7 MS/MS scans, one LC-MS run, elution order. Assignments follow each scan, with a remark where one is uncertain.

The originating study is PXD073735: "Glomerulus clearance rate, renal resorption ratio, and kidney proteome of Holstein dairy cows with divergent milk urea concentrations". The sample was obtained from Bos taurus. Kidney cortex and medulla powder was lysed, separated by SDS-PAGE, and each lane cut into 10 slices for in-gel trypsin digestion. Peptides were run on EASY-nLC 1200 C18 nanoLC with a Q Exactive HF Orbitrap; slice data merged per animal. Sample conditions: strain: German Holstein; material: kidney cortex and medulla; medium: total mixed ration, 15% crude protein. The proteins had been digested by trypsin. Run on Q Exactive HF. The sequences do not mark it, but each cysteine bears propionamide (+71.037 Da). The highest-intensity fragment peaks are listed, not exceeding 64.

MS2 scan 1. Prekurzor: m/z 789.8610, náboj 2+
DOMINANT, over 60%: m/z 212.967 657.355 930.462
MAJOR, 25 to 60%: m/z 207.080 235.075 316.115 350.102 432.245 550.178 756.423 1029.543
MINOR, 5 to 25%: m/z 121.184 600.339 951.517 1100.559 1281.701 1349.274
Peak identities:
y4	432.245
y6	600.339
y7	657.355
y8	756.423
y9	930.462
y10	1029.543
y11	1100.559
b2	235.075
b3	350.102
b5	550.178
a2	207.080
internal ADE	316.115
Candidate: M[+31.9898]ADEAVCVGPAPTSK [0.90]
Explained intensity: 75%; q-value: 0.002; Measured neutral mass: 1577.707 Da; Order not fixed by the main ion series: M1-A2, P10-A11, P12-K15

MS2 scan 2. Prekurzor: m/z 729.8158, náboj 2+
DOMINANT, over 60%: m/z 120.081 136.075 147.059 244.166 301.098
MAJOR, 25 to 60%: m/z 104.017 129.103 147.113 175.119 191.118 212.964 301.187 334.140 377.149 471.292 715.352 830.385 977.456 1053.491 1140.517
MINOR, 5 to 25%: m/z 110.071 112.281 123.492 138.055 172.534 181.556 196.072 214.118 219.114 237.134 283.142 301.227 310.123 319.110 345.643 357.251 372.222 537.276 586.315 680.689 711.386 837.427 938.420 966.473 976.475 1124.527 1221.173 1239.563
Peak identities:
y1	147.113
y2	244.166
y3	357.251
y4	471.292
y5	586.315
y6	715.352
y7	830.385
y8	977.456
y9	1140.517
b3	319.110
y1-H2O	129.103
b3-H2O	301.098
imm. F	120.081
imm. Y	136.075
Candidate: GSCYFDEN[+0.9840]NLPK [0.90] / GSCYFDENN[+0.9840]LPK [0.05]
Explained intensity: 46%; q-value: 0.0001; Measured neutral mass: 1457.617 Da; Order not fixed by the main ion series: G1-C3

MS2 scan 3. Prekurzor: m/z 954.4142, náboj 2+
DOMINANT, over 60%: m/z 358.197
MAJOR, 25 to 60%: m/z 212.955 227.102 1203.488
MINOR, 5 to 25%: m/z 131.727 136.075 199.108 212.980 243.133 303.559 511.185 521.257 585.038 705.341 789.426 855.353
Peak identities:
y3	358.197
y4	521.257
y6	705.341
b5	511.185
b8	855.353
b11	1203.488
y2-H2O	243.133
internal PE-CO	199.108
internal PE	227.102
imm. Y	136.075
Candidate: N[+0.9840]SGNHCGIANYPSYPEI [0.50] / NSGN[+0.9840]HCGIANYPSYPEI [0.35]
Measured neutral mass: 1906.814 Da

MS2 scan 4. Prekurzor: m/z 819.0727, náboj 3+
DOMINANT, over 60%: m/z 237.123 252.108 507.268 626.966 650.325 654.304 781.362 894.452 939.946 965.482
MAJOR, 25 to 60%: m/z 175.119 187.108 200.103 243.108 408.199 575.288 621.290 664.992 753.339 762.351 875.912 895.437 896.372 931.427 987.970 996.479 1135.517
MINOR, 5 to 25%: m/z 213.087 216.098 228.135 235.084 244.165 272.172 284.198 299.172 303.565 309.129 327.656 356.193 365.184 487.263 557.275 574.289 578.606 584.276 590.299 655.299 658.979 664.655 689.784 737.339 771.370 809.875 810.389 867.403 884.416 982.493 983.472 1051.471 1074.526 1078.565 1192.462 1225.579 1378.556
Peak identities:
y2	237.123
y4	365.184
b2	252.108
b3	309.129
b4	408.199
b5	507.268
b6	654.304
b6^2+	327.656
b10	1051.471
b14^2+	762.351
b16^2+	875.912
b17^2+	939.946
b18^2+	996.479
b20^2+	1074.526
b2-NH3	235.084
b14-H2O^2+	753.339
b15-H2O^2+	809.875
b15-NH3^2+	810.389
b16-NH3^2+	867.403
b17-NH3^2+	931.427
b18-NH3^2+	987.970
internal GAA	200.103
internal VGA	228.135
internal VGAA	299.172
internal LNQ	356.193
Candidate: NHGVVM[+15.9949]PDANKENTLNQLVGAAF [0.99]
Explained intensity: 42%; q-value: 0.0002; Measured neutral mass: 2454.196 Da; Order not fixed by the main ion series: N1-H2, P7-N10, K11-T14, L15-N16, A22-F23

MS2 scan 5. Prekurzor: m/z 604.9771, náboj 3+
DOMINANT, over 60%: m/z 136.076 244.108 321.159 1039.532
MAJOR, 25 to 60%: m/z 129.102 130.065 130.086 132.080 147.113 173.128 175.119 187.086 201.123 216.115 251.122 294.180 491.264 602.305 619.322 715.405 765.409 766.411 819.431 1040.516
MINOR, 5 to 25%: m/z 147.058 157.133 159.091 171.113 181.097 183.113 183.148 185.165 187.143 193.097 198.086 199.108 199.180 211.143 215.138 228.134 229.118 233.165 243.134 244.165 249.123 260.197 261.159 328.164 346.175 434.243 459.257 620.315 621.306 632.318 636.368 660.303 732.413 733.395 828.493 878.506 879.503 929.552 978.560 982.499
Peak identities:
y1	147.113
y2	321.159
y3	434.243
y4	491.264
y5	619.322
y6	732.413
y7	819.431
y8	982.499
y9	1039.532
b2	244.108
b6	660.303
y1-H2O	129.102
y1-NH3	130.086
y5-NH3	602.305
a2	216.115
a6	632.318
internal IG	171.113
internal SL-CO	173.128
internal PT-H2O	181.097
internal SL-H2O	183.113
internal PT	199.108
internal SL	201.123
internal FI-CO	233.165
internal TF	249.123
internal FI	261.159
internal PTF-H2O	328.164
internal PTF	346.175
internal PTFI	459.257
imm. Y	136.076
imm. W	159.091
Candidate: GWAPTFIGYSLQGLCK with an M+1 precursor [0.99]
Explained intensity: 58%; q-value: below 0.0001; Measured neutral mass: 1811.909 Da (M+1 peak); Order not fixed by the main ion series: G1-W2, A3-F6

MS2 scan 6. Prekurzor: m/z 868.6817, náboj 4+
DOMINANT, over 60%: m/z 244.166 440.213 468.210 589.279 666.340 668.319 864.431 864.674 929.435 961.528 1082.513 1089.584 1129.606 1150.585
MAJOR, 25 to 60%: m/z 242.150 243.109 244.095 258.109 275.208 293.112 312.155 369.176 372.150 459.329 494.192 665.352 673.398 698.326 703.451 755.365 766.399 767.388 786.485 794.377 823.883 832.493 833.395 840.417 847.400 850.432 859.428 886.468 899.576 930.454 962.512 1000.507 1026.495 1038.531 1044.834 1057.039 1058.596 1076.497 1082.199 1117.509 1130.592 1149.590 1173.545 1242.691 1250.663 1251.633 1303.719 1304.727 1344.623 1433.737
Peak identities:
y2	275.208
y4	459.329
y6	703.451
y7	832.493
y8	961.528
y9	1089.584
y11	1303.719
b6-H2O	665.352
b6-NH3	666.340
b7-H2O	766.399
b7-NH3	767.388
b9-H2O	1026.495
b16-H2O^2+	929.435
y11 isotope	1304.727
Candidate: QVLDNLTMEKSDLEMQYETLQEELMALKK with an M+1 precursor [0.80]
Measured neutral mass: 3470.698 Da (M+1 peak)

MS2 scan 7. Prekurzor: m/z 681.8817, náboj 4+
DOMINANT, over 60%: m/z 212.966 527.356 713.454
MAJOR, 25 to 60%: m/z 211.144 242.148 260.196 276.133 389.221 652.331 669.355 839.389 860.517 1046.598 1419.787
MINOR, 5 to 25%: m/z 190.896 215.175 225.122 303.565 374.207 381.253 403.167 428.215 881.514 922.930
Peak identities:
y2	260.196
y5	527.356
y7	713.454
y8	860.517
y9	1046.598
y12	1419.787
b2	242.148
b6	669.355
b8	881.514
b2-NH3	225.122
b6-NH3	652.331
internal PL	211.144
internal FQ	276.133
internal PLY	374.207
internal EANL	428.215
Candidate: LQEANLVIFQFPLYWFSVPAVLK with an M+2 precursor [0.90]
Explained intensity: 68%; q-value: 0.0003; Measured neutral mass: 2723.498 Da (M+2 peak); Order not fixed by the main ion series: L1-Q2, E3-L6, V7-I8, F9-F11, P12-Y14, S17-V18, P19-V21, L22-K23